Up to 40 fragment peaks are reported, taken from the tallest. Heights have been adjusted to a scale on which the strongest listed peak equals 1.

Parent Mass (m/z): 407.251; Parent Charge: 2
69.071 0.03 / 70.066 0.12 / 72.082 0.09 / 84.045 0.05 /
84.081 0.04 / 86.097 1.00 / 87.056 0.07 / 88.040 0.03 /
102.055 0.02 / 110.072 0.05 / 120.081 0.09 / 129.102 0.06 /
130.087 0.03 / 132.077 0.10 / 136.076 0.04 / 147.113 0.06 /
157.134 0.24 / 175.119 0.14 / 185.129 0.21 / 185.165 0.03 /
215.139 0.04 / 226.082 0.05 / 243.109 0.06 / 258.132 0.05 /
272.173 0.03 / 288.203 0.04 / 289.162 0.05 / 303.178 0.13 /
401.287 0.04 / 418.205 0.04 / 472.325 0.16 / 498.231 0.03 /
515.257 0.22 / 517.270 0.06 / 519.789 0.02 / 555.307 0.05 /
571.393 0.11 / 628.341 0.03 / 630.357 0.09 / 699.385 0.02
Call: NQVALIR, 50% or NQVAILR, 50%
Assignments (top candidate): 72.082 [Imm-V], 84.045 [Imm-Q-NH3], 86.097 [Imm-L/I], 87.056 [a1], 157.134 [AL-CO internal], 175.119 [y1], 185.129 [AL internal], 226.082 [b2-NH3], 243.109 [b2], 288.203 [y2], 401.287 [y3], 472.325 [y4], 571.393 [y5]

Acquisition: Proteins were cut into peptides with trypsin. Note that fragmentation was by HCD.